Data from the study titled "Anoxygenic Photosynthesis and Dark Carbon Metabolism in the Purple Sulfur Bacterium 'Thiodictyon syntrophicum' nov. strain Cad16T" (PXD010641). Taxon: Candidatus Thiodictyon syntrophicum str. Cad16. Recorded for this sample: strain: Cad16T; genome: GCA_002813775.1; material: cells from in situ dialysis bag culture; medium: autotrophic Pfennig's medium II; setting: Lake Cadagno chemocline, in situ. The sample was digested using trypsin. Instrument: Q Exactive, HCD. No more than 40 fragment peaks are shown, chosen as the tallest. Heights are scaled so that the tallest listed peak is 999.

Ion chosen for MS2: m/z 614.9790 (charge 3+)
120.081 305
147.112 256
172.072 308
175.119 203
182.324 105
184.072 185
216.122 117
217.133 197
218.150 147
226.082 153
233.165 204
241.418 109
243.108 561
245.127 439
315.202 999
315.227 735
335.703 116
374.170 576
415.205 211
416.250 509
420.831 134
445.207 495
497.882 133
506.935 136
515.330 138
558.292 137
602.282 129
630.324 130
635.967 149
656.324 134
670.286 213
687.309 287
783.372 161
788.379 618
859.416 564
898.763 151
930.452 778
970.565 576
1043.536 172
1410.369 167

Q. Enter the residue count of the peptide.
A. 18 residues long.

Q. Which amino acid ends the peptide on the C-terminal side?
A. K (lysine).

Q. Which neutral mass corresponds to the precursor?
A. The expression (m/z − 1.00728) × 3 evaluates to 1841.915 Da.

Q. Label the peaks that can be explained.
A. 147.112 -> y1 +K; 218.150 -> y2 +A; 315.202 -> y3 +P; 416.250 -> y4 +T; 788.379 -> y7 +DQE; 859.416 -> y8 +A; 930.452 -> y9 +A; 1043.536 -> y10 +L; 172.072 -> b2 +NG; 243.108 -> b3 +A; 687.309 -> b7; 656.324 -> y6-NH3; 226.082 -> b3-NH3; 670.286 -> b7-NH3; 783.372 -> b8-NH3; 217.133 -> int(PF-CO); 245.127 -> int(PF); 374.170 -> int(PFE); 445.207 -> int(APFE); 558.292 -> int(PFEAL); 120.081 -> imm F

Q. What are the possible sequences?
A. NGAPFEALLAADQETPAK
Confidence: 99%